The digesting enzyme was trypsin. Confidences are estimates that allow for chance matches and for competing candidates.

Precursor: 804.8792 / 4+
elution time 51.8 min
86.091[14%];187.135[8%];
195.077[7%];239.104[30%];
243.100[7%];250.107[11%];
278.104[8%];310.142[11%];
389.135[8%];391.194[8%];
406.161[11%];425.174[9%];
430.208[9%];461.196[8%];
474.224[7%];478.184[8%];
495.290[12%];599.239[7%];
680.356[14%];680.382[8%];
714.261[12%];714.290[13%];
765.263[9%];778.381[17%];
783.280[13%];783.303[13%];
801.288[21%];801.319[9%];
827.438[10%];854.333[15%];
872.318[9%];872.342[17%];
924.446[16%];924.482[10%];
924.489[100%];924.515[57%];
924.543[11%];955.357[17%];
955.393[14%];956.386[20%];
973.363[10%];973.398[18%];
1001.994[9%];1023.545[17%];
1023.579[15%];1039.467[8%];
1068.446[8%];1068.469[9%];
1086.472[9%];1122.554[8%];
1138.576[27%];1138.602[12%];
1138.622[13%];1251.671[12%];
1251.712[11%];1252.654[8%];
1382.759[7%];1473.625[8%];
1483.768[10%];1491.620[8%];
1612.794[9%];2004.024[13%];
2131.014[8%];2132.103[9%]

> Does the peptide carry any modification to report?
No, nothing to report.

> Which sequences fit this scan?
THADSSDSATLQNYIETMLDVPFGQYGKK
Confidence: very high

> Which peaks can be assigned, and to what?
internal-NYI at 391.194, b4 at 425.174, internal-PFGQ at 430.208, b10-H2O²⁺ at 478.184, y4 at 495.290, b6 at 599.239, y6 at 680.382, b7 at 714.261, b8-H2O at 783.280, b8 at 801.288, y7 at 827.438, b9-H2O at 854.333, b9 at 872.342, y8 at 924.489, b10-H2O at 955.393, b10 at 973.398, y17²⁺ at 1001.994, y9 at 1023.545, b11-H2O at 1068.469, b11 at 1086.472, y19²⁺ at 1122.554, y10 at 1138.602, y11 at 1251.671, b14-H2O at 1473.625, y13 at 1483.768, b14 at 1491.620, y14 at 1612.794, y18 at 2131.014

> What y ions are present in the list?
y4, y6, y7, y8, y9, y10, y11, y13, y14, y17, y18 and y19.

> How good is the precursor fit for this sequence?
We calculate m/z 804.8843, so the error is -6.3 ppm.

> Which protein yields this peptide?
Lon protease (lon, P55995, Helicobacter pylori), residues 281 to 309.